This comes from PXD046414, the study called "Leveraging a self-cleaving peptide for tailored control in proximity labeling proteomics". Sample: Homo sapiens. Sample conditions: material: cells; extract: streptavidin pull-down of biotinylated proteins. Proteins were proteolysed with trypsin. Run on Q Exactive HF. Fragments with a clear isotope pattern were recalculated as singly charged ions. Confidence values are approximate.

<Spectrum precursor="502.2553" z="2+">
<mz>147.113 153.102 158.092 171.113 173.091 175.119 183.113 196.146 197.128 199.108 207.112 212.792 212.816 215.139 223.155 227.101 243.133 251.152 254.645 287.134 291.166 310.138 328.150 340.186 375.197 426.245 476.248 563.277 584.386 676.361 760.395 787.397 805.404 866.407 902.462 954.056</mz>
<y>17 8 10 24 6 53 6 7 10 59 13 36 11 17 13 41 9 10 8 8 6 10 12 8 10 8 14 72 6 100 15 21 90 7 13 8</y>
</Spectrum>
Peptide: TPENVTQSK [very likely]
Modifications: none | Elemental formula: C41H70N12O17 | Mass error: -2.1 ppm | Share of listed intensity explained: 50% | Source protein: Lysosomal-trafficking regulator (LYST, Q99698) | Location: 2669-2677 | Species: Homo sapiens | Precursor neutral mass: 1002.496 Da | Residues the ladder does not order: N4-S8
Peaks accounted for: y(1) 147.113 | a(2) 171.113 | b(2) 199.108 | int(PE) 227.101 | b(3)-H2O 310.138 | b(3) 328.150 | y(6) 676.361 | y(7)-H2O 787.397 | y(7) 805.404 | y(8) 902.462